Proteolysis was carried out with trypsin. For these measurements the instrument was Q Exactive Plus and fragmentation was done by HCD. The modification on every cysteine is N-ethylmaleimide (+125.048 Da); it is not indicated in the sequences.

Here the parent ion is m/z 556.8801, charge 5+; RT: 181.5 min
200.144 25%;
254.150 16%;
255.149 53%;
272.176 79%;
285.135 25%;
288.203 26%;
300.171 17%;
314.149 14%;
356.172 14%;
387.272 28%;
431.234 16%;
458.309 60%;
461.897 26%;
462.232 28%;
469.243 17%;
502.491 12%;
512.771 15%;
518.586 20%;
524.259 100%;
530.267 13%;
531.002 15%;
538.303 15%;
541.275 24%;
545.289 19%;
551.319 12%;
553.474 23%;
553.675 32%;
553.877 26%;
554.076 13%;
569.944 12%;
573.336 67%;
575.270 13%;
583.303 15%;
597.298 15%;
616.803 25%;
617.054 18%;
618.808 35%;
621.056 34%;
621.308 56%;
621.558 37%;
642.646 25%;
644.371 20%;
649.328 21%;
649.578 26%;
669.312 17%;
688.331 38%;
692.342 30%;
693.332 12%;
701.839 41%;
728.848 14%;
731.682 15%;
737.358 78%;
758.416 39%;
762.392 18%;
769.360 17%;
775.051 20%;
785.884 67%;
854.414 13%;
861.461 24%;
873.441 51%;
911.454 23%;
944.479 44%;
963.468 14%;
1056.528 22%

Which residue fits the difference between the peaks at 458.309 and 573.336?
They sit 115.027 apart, and that matches aspartate (D) (residue mass 115.027).

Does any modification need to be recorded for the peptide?
No modification to report.

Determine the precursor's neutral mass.
Using (m/z − 1.00728) × 5, the mass is 2779.364 Da.

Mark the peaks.
288.20 = y2 +LR | 387.27 = y3 +V | 458.31 = y4 +A | 573.34 = y5 +D | 644.37 = y6 +A | 758.42 = y7 +N | 873.44 = y8 +D | 944.48 = y9 +A | 541.28 = y10++ +H | 701.84 = y13++ +SSF | 737.36 = y14++ +A | 785.88 = y15++ +P | 524.26 = y15+++ | 854.41 = y16++ +H | 569.94 = y16+++ | 963.47 = y18++ +FA | 642.65 = y18+++ | 688.33 = y19+++ +H | 775.05 = y21+++ +LF | 300.17 = b2 +WL | 693.33 = y13-NH3++ | 728.85 = y14-NH3++ | 272.18 = a2 | 553.47 = precursor-NH3^5 | 285.14 = int. FH | 356.17 = int. HFA | 545.29 = int. LFHF | 553.68 = precursor-NH3^5 isotope | 553.88 = precursor-NH3^5 2nd isotope | 554.08 = precursor-NH3^5 3rd isotope

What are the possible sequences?
WLGTLFHFAHPASSFHADNADAVLR
Reliability: almost certain, 99%
Next best: none